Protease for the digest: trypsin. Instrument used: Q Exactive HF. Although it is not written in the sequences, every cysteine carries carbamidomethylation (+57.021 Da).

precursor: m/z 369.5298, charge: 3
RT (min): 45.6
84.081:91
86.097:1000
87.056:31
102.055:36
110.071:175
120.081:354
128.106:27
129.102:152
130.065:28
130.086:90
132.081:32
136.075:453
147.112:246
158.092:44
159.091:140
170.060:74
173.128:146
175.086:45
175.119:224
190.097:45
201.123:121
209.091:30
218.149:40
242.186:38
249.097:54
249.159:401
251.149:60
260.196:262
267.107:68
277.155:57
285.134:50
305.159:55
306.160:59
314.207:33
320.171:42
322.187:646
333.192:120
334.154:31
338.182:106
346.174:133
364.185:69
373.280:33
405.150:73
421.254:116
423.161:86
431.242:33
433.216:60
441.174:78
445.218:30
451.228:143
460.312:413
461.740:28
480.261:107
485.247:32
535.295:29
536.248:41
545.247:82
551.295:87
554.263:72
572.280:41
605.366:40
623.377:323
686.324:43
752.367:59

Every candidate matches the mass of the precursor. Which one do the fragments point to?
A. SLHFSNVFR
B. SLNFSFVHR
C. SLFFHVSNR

Answer: A (SLHFSNVFR).

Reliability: firm
Fragment ions:
m/z 175.119: y1
m/z 322.187: y2
m/z 421.254: y3
m/z 535.295: y4
m/z 201.123: b2
m/z 338.182: b3
m/z 485.247: b4
m/z 572.280: b5
m/z 686.324: b6
m/z 158.092: y1-NH3
m/z 305.159: y2-NH3
m/z 752.367: y6-NH3
m/z 445.218: y7-NH3²⁺
m/z 320.171: b3-H2O
m/z 173.128: a2
m/z 251.149: int(LH)
m/z 285.134: int(HF)
m/z 86.097: immonium L/I
m/z 87.056: immonium N
m/z 110.071: immonium H
m/z 120.081: immonium F